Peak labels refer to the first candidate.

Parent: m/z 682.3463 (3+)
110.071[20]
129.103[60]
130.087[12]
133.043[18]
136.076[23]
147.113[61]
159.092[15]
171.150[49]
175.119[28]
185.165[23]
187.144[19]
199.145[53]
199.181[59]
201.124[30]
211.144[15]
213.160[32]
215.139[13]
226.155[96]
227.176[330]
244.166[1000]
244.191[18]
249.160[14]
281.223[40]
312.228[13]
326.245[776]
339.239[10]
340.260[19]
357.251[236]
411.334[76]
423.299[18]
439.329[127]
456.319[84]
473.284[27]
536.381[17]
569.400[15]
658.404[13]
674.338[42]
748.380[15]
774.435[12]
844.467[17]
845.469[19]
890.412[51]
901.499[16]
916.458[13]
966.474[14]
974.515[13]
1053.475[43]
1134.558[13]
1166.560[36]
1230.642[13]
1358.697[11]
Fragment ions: 175.119 is y1; 473.284 is y4; 658.404 is y5; 844.467 is y6; 901.499 is y7; 1230.642 is y10; 1358.697 is y11; 748.380 is y12 2+; 966.474 is y16 2+; 215.139 is b2; 187.144 is a2; 110.071 is imm. H; 159.092 is imm. W
Assignment: ITSTFHQDVDGWK(cam)AVQR (40%)
Measured neutral mass: 2044.017 Da

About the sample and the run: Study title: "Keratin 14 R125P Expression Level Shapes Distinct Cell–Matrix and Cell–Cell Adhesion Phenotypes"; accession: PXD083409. The sample was prepared from Homo sapiens. Conditions of this sample: material: integrin adhesion complexes from keratinocytes; time: 72 h culture; extract: DTBP-crosslinked integrin adhesion complex isolation, in-gel trypsin digestion. Protein digestion was performed with trypsin. What were the spectra measured on? Q Exactive HF.